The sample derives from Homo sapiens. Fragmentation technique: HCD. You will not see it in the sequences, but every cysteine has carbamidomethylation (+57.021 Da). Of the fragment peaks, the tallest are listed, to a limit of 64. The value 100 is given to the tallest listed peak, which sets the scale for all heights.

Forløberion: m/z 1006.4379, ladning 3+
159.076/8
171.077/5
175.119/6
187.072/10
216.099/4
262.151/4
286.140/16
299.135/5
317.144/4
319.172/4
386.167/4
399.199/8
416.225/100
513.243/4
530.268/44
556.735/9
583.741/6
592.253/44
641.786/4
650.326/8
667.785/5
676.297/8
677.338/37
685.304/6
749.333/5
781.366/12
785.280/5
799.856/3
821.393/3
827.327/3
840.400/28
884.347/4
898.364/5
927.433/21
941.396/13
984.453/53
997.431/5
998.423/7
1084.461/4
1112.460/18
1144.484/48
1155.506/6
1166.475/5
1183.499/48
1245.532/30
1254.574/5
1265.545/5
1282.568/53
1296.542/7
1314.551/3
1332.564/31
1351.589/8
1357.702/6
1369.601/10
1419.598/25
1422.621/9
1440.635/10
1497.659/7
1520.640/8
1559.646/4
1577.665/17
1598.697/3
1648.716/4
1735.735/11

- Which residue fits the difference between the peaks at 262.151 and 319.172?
  Gap 57.021: glycine (G), residue mass 57.021.

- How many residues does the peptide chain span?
  Its length is 29 residues.

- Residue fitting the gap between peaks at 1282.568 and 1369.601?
  The observed gap, 87.033, agrees with the residue mass of serine (S), 87.032.

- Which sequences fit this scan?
  DAVINHMCGNAVSAGTSSTCGSYFNPGSR
Conf.: 0.99

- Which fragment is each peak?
  159.076 -> a2, 175.119 -> y1, 187.072 -> b2, 216.099 -> int SAG, 262.151 -> y2, 286.140 -> b3, 317.144 -> int SAGT, 319.172 -> y3, 399.199 -> y4-NH3, 416.225 -> y4, 513.243 -> y5-NH3, 530.268 -> y5, 556.735 -> b10 2+, 583.741 -> b11-NH3 2+, 592.253 -> b11 2+, 641.786 -> b12 2+, 650.326 -> b6, 676.297 -> b13-H2O 2+, 677.338 -> y6, 685.304 -> b13 2+, 749.333 -> b15 2+, 781.366 -> b7, 799.856 -> b16 2+, 840.400 -> y7, 927.433 -> y8, 941.396 -> b8, 984.453 -> y9, 998.423 -> b9, 1084.461 -> a10, 1112.460 -> b10, 1144.484 -> y10, 1155.506 -> a11, 1166.475 -> b11-NH3, 1183.499 -> b11, 1245.532 -> y11, 1254.574 -> a12, 1265.545 -> b12-NH3, 1282.568 -> b12, 1314.551 -> y12-H2O, 1332.564 -> y12, 1351.589 -> b13-H2O, 1369.601 -> b13, 1419.598 -> y13, 1422.621 -> b14-H2O, 1440.635 -> b14, 1497.659 -> b15, 1520.640 -> y14, 1559.646 -> y15-H2O, 1577.665 -> y15, 1598.697 -> b16, 1648.716 -> y16, 1735.735 -> y17

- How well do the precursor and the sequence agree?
  The error is +1.9 ppm relative to the theoretical m/z of 1006.4360.

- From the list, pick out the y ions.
  y1, y2, y3, y4, y5, y6, y7, y8, y9, y10, y11, y12, y13, y14, y15, y16 and y17.

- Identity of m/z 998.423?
  m/z 998.423 = b9; the first 9 residues (DAVINHMCG), charge 1+.